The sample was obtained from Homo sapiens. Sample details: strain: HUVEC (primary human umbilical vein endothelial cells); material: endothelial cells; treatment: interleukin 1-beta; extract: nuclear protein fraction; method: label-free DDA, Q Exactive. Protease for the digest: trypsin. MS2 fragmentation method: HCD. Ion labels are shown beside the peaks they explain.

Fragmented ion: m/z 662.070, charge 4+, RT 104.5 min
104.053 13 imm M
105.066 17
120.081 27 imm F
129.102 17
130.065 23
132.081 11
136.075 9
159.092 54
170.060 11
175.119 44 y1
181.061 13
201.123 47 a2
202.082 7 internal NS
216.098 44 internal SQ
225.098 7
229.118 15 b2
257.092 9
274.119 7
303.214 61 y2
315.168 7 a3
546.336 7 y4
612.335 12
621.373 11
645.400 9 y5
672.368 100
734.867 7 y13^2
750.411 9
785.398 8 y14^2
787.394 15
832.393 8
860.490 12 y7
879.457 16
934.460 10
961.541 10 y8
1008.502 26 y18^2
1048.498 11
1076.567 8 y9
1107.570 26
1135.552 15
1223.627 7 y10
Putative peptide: DLNSQADSLMTSSAFDTSQVKDKR picked at isotope +1 - highly likely
Formula: C108H178N32O43S; Bond coverage: 12 of 23; Protein match: Spectrin alpha chain, non-erythrocytic 1 (SPTAN1, Q13813); Organism: Homo sapiens; Neutral mass: 2644.251 Da (M+1 peak)